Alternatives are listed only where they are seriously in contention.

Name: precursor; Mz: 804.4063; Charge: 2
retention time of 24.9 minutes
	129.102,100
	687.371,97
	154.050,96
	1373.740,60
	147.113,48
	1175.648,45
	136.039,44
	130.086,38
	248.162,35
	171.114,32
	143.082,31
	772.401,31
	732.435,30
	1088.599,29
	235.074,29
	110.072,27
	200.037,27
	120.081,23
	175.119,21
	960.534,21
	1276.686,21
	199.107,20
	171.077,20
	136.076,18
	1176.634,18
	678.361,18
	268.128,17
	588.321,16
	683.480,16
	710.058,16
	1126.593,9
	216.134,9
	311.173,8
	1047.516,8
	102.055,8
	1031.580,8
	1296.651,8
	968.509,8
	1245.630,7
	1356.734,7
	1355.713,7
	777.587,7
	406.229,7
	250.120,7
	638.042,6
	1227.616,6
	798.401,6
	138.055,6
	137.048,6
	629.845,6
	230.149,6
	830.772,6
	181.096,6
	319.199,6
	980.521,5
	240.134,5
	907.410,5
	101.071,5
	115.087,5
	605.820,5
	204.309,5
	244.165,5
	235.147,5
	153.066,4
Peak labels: [(147.11, "y1"), (248.16, "y2"), (319.20, "y3"), (406.23, "y4"), (732.44, "y7"), (1031.58, "y10"), (1088.60, "y11"), (1175.65, "y12"), (588.32, "y12(2+)"), (1276.69, "y13"), (1373.74, "y14"), (687.37, "y14(2+)"), (235.07, "b2"), (129.10, "y1-18"), (130.09, "y1-17"), (230.15, "y2-18"), (629.85, "y13-18(2+)"), (1355.71, "y14-18"), (678.36, "y14-18(2+)"), (171.08, "b2-64"), (268.13, "b3-64"), (1296.65, "b14-64"), (772.40, "precursor-64(2+)"), (171.11, "internal VA"), (181.10, "internal PT-18"), (199.11, "internal PT")]
ID: SM(ox)PTSGALDRVASATK (0.99)
Mods: oxidation on M2; Elemental formula: C65H114N20O25S; Monoisotopic mass: 1606.7985 Da; Cleavages seen: 10 of 15; Taxon: Homo sapiens; Stretches of unproven order: S1-M2, A7-D9, R10-A12

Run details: Sample from Homo sapiens. Conditions of this sample: material: primary fibroblasts; treatment: interleukin 1-beta; extract: cytoplasmic fraction; method: Q Exactive, data-dependent, label-free. Digestion was done with trypsin. Fragmentation mode: HCD.